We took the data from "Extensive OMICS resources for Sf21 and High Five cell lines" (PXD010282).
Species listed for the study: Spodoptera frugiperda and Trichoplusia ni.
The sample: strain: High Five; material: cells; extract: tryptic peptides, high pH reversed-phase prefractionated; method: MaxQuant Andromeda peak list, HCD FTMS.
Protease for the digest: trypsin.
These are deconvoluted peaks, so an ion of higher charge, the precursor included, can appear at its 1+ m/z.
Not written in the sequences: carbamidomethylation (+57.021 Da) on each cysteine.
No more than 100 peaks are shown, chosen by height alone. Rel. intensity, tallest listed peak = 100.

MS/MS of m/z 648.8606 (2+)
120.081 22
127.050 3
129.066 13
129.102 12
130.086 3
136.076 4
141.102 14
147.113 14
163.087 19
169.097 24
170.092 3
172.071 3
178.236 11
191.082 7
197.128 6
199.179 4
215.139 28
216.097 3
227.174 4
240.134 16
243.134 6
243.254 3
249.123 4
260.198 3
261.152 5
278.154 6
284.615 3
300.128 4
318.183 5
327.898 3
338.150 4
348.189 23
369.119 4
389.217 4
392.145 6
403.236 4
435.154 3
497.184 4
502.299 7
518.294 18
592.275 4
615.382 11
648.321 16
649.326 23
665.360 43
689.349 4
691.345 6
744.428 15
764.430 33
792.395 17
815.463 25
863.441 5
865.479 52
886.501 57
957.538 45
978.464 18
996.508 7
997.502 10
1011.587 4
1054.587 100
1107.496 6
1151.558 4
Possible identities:
1) EIPAAAELNQIK [99%]
Molecular formula: C57H97N15O19
Precursor mass error: -1.4 ppm
Bonds covered: 9 of 11
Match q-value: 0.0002
Source protein: Membrane magnesium transporter (LOC113500982, A0A7E5WC61)
Species: Trichoplusia ni
Residues the ladder does not order: E1-I2, N9-Q10
Ions assigned:
* 129.102 = y1-18
* 130.086 = y1-17
* 147.113 = y1
* 215.139 = a2
* 240.134 = int PAA
* 243.134 = b2
* 260.198 = y2
* 502.299 = y4
* 615.382 = y5
* 744.428 = y6
* 815.463 = y7
* 886.501 = y8
* 957.538 = y9
* 1054.587 = y10